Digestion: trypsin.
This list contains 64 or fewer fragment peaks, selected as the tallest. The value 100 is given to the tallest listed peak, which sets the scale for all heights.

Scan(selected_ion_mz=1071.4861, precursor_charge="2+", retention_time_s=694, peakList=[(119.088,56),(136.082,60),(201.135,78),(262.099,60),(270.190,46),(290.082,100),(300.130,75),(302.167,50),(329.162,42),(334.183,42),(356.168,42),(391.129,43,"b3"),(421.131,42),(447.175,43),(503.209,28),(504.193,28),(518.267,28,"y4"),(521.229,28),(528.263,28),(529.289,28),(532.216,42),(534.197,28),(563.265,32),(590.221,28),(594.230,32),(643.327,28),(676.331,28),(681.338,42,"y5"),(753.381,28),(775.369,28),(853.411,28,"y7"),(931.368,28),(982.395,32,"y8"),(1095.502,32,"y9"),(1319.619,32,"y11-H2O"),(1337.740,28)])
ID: TC[Carbamidomethyl]EMLGIELLEGDYELEK (0.90)
Elemental formula: C92H148N20O34S2
Monoisotopic mass: 2140.9908 Da
Matched intensity: 16%